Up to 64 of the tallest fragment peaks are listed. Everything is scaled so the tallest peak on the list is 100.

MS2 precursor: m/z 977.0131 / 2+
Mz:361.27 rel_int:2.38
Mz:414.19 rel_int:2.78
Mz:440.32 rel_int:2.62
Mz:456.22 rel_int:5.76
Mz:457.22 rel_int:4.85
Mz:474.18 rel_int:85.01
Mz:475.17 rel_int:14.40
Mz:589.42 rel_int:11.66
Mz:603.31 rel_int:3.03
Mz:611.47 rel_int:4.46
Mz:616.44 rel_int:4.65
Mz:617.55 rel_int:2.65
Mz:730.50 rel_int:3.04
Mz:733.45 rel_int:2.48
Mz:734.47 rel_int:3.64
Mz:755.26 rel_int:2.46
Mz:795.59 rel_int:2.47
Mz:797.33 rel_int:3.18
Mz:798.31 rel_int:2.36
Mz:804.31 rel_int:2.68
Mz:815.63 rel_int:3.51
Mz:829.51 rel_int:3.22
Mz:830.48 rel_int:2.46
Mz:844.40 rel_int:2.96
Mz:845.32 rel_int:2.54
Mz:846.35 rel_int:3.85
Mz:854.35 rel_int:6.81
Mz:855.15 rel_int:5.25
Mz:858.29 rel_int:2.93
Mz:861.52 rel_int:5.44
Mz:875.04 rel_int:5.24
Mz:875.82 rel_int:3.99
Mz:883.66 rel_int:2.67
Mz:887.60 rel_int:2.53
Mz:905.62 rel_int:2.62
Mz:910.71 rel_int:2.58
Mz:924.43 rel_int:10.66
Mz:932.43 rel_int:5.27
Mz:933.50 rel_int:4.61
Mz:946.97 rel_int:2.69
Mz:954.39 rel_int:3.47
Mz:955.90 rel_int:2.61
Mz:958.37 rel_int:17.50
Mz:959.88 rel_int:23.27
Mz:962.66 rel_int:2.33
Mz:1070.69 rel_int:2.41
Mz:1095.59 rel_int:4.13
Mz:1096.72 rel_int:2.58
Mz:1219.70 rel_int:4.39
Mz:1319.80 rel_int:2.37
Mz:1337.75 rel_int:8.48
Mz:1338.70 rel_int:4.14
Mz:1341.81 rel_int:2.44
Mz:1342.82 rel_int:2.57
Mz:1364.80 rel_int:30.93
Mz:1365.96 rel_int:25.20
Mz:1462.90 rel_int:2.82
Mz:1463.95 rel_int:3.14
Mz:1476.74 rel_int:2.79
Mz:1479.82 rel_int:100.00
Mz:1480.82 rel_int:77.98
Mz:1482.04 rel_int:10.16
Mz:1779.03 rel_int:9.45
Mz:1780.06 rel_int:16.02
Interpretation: VFNVRPGLIVGPDDPSDR, probable
Modified residues: none | Mass error: +0.0 ppm | Share of listed intensity explained: 67% | Cleavages seen: 7 of 17 | Measured neutral mass: 1952.012 Da | Stretches of unproven order: V1-N3, V4-R5, P6-L8, I9-V10, G11-D13, P15-D17
Fragment ions: 361.27 b3, 456.22 y4-18, 474.18 y4, 475.17 y4 iso1, 589.42 y5, 616.44 b5, 858.29 y8, 883.66 b8, 1070.69 y10, 1095.59 b10, 1096.72 b10 iso1, 1319.80 y13-18, 1337.75 y13, 1338.70 y13 iso1, 1364.80 b13, 1365.96 b13 iso1, 1462.90 b14-17, 1463.95 b14-17 iso1, 1476.74 y14-17, 1479.82 b14, 1480.82 b14 iso1, 1779.03 b17

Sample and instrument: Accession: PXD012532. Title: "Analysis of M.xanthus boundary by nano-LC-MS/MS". The sample material stems from Myxococcus xanthus DK 1622. Conditions of this sample: strain: DK1622; material: colony cells from interaction zone; medium: CTT agar (1.5%); pairing: wild type with wild type (non-boundary); genotype: wild type. Digestion: trypsin. Instrument: LTQ Orbitrap Velos (fragmentation by CID). Fragment masses are of low resolution, good to about 0.5 m/z.